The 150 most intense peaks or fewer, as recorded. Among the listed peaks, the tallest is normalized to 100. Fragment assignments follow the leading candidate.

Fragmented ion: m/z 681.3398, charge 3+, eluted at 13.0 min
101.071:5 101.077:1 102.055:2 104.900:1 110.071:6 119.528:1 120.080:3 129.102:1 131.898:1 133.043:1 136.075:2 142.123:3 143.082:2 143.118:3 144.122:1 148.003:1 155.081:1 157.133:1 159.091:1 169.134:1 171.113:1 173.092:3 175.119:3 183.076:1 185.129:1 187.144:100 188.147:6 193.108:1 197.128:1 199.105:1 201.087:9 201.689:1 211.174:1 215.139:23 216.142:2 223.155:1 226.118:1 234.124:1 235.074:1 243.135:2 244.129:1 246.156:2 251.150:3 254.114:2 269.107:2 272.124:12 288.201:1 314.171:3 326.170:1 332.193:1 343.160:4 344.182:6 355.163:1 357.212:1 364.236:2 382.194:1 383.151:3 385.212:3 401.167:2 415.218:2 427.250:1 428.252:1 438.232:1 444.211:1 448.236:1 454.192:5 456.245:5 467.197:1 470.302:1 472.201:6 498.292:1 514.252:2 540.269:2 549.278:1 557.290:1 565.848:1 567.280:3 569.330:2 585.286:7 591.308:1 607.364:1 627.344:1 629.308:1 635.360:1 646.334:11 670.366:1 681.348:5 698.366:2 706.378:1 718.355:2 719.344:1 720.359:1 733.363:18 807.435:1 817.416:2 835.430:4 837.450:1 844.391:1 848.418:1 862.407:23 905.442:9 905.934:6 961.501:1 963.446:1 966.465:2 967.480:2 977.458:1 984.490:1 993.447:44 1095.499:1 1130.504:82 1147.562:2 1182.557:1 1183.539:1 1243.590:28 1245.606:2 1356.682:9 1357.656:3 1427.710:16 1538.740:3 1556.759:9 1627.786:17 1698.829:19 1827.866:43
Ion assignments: 187.144 a2 | 1130.504 y9 | 993.447 y8 | 1827.866 y16 | 1243.590 y10 | 862.407 y7 | 215.139 b2 | 1698.829 y15 | 733.363 y6 | 1627.786 y14 | 1427.710 y12 | 272.124 internal EAA | 646.334 y5 | 1356.682 y11 | 1556.759 y13 | 201.087 internal EA | 905.442 y16-H2O++ | 188.147 a2 M+1 | 110.071 H immonium | 344.182 b3 | 343.160 internal AAEA | 175.119 y1 | 314.171 internal IEA | 1538.740 y13-H2O | 251.150 internal LH | 173.092 internal EA-CO | 102.055 E immonium | 243.135 internal IE | 401.167 internal EAAE | 269.107 internal HM | 415.218 b4 | 254.114 internal EAA-H2O | 364.236 internal LLH | 143.082 internal AA | 216.142 b2 M+1 | 629.308 y5-NH3 | 844.391 y7-H2O | 197.128 b2-H2O | 223.155 internal LH-CO | 288.201 y2 | 448.236 y3 | 185.129 internal AL | 157.133 internal AL-CO | 171.113 internal PT-CO | 549.278 y4 | 326.170 b3-H2O | 183.076 internal EA-H2O | 199.105 internal PT | 133.043 C(cam) immonium
Sequences that fit:
#1 TIEAAEALLHMESPTC(+57.02)LR, probability 99%
Modified residues: carbamidomethylation on C16
Formula: C86H144N24O29S2
Calculated monoisotopic mass: 2040.9972 Da
Matched intensity: 80%
Backbone bonds with an ion: 16 of 17
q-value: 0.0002
Observed mass: 2040.998 Da
Residues the ladder does not order: T1-I2

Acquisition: The protein sample was treated with trypsin for digestion. The peptides were measured on Orbitrap Fusion Lumos.